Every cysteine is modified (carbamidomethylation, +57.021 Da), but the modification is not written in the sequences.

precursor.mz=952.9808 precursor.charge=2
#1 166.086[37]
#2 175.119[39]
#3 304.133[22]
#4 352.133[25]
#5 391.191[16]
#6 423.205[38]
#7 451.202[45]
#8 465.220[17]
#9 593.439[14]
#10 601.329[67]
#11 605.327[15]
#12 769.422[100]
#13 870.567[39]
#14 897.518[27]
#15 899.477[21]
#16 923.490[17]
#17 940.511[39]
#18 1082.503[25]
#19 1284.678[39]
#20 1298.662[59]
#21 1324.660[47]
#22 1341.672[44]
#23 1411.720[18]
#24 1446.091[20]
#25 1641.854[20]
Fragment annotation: 175.119 y1+ | 391.191 y3+ | 601.329 y5+ | 769.422 y7+ | 940.511 y8+ | 1284.678 y12+ | 1341.672 y13+ | 304.133 b3+ | 451.202 b4+ | 923.490 y8-NH3+ | 1324.660 y13-NH3+ | 423.205 a4+ | 352.133 M(+15.99)GF internal | 465.220 M(+15.99)GFI internal
Call: VM(+15.99)GFIGGTADK(+43.01)PAPITDR 0.65
Measured neutral mass: 1903.947 Da

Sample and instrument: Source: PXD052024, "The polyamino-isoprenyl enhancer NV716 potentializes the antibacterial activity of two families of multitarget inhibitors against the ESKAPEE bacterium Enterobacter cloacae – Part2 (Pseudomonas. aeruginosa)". Material from Pseudomonas aeruginosa BWHPSA046 was analysed. Recorded for this sample: strain: PAO1; material: total cell lysate; extract: streptavidin enrichment of desthiobiotin-clicked proteins. Digestion of the proteins employed trypsin. The data come from Q Exactive Plus. Fragment m/z values are singly charged equivalents where a charge could be assigned, and as recorded otherwise.